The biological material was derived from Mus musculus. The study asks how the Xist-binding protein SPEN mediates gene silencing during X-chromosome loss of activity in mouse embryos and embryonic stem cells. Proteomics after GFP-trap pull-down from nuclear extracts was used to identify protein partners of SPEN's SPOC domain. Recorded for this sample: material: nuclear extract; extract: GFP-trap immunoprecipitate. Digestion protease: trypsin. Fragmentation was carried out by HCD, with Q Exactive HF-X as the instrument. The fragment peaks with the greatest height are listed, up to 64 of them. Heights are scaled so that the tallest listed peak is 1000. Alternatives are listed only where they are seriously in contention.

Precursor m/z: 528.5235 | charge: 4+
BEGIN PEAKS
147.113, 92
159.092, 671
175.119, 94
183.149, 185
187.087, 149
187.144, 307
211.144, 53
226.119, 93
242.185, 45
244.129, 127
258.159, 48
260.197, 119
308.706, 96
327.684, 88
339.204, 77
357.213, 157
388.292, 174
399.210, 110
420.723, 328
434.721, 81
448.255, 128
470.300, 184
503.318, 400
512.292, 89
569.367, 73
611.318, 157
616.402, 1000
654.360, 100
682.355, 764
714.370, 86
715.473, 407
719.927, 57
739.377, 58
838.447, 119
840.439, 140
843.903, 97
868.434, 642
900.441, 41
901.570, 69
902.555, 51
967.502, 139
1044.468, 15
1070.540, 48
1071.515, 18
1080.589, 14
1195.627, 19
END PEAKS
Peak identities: y1 at 175.119; y3 at 399.210; y4 at 512.292; y6 at 714.370; y9 at 1070.540; y15²⁺ at 843.903; a2 at 187.144
Best hit: TLPLSGSTFHDQIAMLSHR (0.90)
PTMs: none | Bonds covered: 6 of 18 | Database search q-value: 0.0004 | From protein: Double-stranded RNA-specific adenosine deaminase (Adar, Q99MU3) | Protein's organism: Mus musculus | Residues whose order the peaks leave open: T1-L4, S5-H10, D11-I13, A14-M15, S17-H18